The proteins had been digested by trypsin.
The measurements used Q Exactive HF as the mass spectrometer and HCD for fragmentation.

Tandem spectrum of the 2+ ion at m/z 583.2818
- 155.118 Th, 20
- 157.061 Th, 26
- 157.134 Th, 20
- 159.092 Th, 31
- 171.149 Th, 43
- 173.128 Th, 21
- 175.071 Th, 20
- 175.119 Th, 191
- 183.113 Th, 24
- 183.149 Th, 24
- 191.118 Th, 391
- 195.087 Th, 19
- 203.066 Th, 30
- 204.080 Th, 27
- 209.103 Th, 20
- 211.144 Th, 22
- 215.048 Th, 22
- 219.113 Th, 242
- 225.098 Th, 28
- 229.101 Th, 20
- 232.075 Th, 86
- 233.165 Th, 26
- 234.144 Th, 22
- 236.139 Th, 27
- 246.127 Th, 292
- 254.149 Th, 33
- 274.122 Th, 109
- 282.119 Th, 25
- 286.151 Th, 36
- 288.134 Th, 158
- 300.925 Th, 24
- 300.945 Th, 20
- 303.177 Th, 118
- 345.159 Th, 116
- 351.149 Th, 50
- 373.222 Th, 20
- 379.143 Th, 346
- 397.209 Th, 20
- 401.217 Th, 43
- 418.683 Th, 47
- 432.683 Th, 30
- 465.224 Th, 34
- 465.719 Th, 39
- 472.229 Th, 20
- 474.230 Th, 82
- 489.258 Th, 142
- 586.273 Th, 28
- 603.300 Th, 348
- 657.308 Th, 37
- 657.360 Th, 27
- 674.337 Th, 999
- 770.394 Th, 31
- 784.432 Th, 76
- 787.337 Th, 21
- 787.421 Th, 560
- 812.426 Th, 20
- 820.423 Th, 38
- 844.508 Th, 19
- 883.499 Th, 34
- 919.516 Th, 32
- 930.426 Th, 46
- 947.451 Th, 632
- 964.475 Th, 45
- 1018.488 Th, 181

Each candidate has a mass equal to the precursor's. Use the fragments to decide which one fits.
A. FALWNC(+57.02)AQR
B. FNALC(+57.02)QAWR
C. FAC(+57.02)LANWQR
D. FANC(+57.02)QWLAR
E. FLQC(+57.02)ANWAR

C, which is FAC(+57.02)LANWQR. Matches (b and y ions) = 6 for A, 2 for B, 11 for C, 5 for D and 2 for E.

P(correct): 99%
Assignments:
y1: 175.12
y2: 303.18
y3: 489.26
y4: 603.30
y5: 674.34
y6: 787.42
y7: 947.45
y7++: 474.23
y8: 1018.49
b2: 219.11
b3: 379.14
y2-NH3: 286.15
y3-NH3: 472.23
y4-NH3: 586.27
y5-NH3: 657.31
y6-NH3: 770.39
y7-NH3: 930.43
y7-NH3++: 465.72
a2: 191.12
a3: 351.15
int. AC(+57.02)-CO: 204.08
int. AC(+57.02): 232.08
int. C(+57.02)L-CO: 246.13
int. C(+57.02)L: 274.12
int. AC(+57.02)L: 345.16
Imm-W: 159.09